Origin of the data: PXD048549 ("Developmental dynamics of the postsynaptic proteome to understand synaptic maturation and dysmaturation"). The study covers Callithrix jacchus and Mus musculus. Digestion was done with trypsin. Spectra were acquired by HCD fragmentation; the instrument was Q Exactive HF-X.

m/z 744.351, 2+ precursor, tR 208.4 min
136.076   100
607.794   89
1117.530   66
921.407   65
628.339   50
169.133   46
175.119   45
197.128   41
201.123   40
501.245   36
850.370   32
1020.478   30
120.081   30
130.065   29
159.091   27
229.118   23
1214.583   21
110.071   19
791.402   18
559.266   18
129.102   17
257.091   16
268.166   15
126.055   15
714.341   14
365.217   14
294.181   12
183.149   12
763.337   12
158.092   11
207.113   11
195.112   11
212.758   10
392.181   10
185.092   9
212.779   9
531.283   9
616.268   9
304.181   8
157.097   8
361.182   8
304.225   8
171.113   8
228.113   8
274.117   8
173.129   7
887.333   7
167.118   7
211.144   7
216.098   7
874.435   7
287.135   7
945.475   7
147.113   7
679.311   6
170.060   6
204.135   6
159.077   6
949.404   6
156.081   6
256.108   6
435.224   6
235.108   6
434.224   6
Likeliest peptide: WSPPVASFDYYR (prob. 0.99)
PTMs: none
Neutral mass: 1486.687 Da
Cleavage: one end was not made by the enzyme
Fragment matches:
136.076   100 (immonium Y)
607.794   89 (y10^2)
1117.530   66 (y9)
921.407   65 (y7)
628.339   50 (none)
169.133   46 (int. PV-CO)
175.119   45 (y1)
197.128   41 (int. PV)
201.123   40 (none)
501.245   36 (y3)
850.370   32 (y6)
1020.478   30 (y8)
120.081   30 (immonium F)
130.065   29 (none)
159.091   27 (immonium W)
229.118   23 (none)
1214.583   21 (y10)
110.071   19 (none)
791.402   18 (none)
559.266   18 (y9^2)
129.102   17 (none)
257.091   16 (none)
268.166   15 (int. PVA)
126.055   15 (none)
714.341   14 (none)
365.217   14 (int. PPVA)
294.181   12 (int. PPV)
183.149   12 (none)
763.337   12 (y5)
158.092   11 (y1-NH3)
207.113   11 (int. SF-CO)
195.112   11 (int. PP)
212.758   10 (none)
392.181   10 (none)
185.092   9 (int. SP)
212.779   9 (none)
531.283   9 (none)
616.268   9 (y4)
304.181   8 (none)
157.097   8 (int. SP-CO)
361.182   8 (none)
304.225   8 (none)
171.113   8 (int. VA)
228.113   8 (none)
274.117   8 (b2)
173.129   7 (none)
887.333   7 (none)
167.118   7 (int. PP-CO)
211.144   7 (none)
216.098   7 (none)
874.435   7 (none)
287.135   7 (none)
945.475   7 (none)
147.113   7 (none)
679.311   6 (none)
170.060   6 (none)
204.135   6 (none)
159.077   6 (int. AS)
949.404   6 (none)
156.081   6 (none)
256.108   6 (b2-H2O)
435.224   6 (none)
235.108   6 (int. SF)
434.224   6 (none)